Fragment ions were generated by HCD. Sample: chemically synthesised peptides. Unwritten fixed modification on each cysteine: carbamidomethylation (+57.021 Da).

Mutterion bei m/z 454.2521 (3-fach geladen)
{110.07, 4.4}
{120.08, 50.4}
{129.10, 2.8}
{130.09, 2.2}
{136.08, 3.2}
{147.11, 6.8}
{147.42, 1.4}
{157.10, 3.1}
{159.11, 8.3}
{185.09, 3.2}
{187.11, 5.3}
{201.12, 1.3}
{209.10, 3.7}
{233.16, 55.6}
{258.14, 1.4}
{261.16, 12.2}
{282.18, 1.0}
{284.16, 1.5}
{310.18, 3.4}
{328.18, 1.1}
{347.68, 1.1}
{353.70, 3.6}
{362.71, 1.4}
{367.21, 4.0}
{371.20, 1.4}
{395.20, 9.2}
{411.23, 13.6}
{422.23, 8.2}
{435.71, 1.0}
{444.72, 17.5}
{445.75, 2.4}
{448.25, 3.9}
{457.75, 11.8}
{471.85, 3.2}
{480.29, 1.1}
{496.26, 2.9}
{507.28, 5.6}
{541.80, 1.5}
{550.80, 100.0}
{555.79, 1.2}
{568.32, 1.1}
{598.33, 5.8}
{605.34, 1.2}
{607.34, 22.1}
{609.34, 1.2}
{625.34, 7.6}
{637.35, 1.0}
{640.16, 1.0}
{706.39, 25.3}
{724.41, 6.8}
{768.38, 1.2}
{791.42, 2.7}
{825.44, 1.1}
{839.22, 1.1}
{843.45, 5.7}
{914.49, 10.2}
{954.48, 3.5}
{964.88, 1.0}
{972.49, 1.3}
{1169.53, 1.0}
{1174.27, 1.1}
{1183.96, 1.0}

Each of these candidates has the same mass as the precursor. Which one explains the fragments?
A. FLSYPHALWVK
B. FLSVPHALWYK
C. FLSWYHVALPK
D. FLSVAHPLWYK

D, peptide FLSVAHPLWYK.

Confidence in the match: high
Labelled peaks:
| m/z | ion |
|---|---|
| 110.07 | imm H |
| 120.08 | imm F |
| 129.10 | y1-H2O |
| 130.09 | y1-NH3 |
| 136.08 | imm Y |
| 147.11 | y1 |
| 159.11 | SV-CO internal |
| 187.11 | SV internal |
| 201.12 | LS internal |
| 209.10 | AH internal |
| 233.16 | a2 |
| 258.14 | SVA internal |
| 261.16 | b2 |
| 310.18 | y2 |
| 328.18 | b6^2 |
| 353.70 | y5^2 |
| 395.20 | SVAH internal |
| 422.23 | y6^2 |
| 448.25 | p-H2O^3 |
| 457.75 | y7^2 |
| 496.26 | y3 |
| 507.28 | y8^2 |
| 541.80 | y9-H2O^2 |
| 550.80 | y9^2 |
| 598.33 | y10-H2O^2 |
| 607.34 | y10^2 |
| 609.34 | y4 |
| 637.35 | b6-H2O |
| 706.39 | y5 |
| 843.45 | y6 |
| 914.49 | y7 |